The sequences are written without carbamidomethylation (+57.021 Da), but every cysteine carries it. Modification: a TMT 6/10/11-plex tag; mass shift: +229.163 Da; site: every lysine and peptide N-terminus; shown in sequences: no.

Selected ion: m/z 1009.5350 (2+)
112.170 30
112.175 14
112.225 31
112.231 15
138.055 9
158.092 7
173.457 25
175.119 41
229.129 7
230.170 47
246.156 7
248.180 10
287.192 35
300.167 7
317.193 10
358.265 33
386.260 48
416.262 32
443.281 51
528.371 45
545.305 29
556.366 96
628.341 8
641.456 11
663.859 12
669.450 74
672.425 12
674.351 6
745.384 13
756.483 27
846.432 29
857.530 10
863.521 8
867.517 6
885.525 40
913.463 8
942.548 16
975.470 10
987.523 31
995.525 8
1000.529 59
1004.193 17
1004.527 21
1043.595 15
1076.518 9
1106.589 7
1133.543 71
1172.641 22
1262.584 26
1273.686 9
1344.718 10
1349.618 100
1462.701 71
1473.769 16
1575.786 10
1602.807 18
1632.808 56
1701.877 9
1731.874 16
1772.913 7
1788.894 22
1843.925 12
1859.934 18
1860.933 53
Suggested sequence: GVGIISEGTETAEEVAAR
Assignment confidence: 0.99
Next best: none close
Modifications: only the fixed ones
Molecular formula: C82[13C]4H145N22[15N]O32
Theoretical neutral mass: 2017.0531 Da
Cleavages seen: 17 of 17
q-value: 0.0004
Protein: Sodium/potassium-transporting ATPase subunit alpha-4 (ATP1A4, Q13733)
Taxon: Homo sapiens
Stretches of unproven order: none
Interpreted peaks: {"158.092": "y1-NH3", "175.119": "y1", "229.129": "y2-NH3", "230.170": "intact tag", "246.156": "y2", "287.192": "b1", "300.167": "y3-NH3", "317.193": "y3", "358.265": "a2", "386.260": "b2", "416.262": "y4", "443.281": "b3", "528.371": "a4", "545.305": "y5", "556.366": "b4", "641.456": "a5", "669.450": "b5", "674.351": "y6", "745.384": "y7", "756.483": "b6", "846.432": "y8", "857.530": "a7", "867.517": "b7-H2O", "885.525": "b7", "942.548": "b8", "975.470": "y9", "1000.529": "prec-H2O^2", "1043.595": "b9", "1076.518": "y10", "1133.543": "y11", "1172.641": "b10", "1262.584": "y12", "1273.686": "b11", "1344.718": "b12", "1349.618": "y13", "1462.701": "y14", "1473.769": "b13", "1575.786": "y15", "1602.807": "b14", "1632.808": "y16", "1701.877": "b15", "1731.874": "y17", "1772.913": "b16"}

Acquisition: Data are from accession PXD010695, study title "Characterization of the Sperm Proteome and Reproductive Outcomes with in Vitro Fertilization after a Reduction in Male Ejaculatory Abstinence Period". Origin (species): Homo sapiens. Experimental condition: material: sperm from semen; clinical group: normal. The enzyme used for digestion was trypsin. Which instrument and fragmentation? Orbitrap Fusion and HCD.